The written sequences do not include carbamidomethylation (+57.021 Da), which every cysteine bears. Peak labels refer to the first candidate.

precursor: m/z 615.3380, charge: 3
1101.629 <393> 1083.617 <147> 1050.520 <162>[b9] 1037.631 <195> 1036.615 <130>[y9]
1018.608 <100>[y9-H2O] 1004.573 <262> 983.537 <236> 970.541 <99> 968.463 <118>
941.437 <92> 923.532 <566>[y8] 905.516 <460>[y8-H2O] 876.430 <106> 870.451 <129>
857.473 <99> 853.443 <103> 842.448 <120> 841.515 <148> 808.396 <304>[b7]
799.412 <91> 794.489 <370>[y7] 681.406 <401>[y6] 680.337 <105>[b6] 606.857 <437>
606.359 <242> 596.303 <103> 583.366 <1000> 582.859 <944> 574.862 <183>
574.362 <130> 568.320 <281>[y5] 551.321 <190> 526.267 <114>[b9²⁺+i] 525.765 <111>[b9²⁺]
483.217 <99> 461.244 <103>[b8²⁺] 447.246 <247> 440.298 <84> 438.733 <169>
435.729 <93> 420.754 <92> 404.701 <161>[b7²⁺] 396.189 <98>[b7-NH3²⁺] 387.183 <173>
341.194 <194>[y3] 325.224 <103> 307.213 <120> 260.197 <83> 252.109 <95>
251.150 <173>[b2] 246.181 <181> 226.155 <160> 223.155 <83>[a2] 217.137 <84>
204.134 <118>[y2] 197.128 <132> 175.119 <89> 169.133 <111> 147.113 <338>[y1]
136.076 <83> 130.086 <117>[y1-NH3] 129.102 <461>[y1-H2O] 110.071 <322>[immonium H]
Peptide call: HLKADDQIEIINIHGK
Assignment confidence: 99%
Modified residues: none
Matched intensity: 40%
Cleavages seen: 10 of 15
Stretches of unproven order: H1-L2, K3-D6, N12-I13
Another precursor seems to contribute: RVAIPM[+15.9949]DAIVK/2 at m/z 614.86, with 246.181 [y2]; 440.298 [b4]; 799.412 [b7]; 870.451 [b8]; 983.537 [b9]

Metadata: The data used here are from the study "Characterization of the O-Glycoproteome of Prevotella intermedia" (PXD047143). Taxonomy: Prevotella intermedia ATCC 25611 = DSM 20706. Sample conditions: strain: ATCC 25611. The proteins had been digested by trypsin. The mass spectrometer was Orbitrap Fusion Lumos.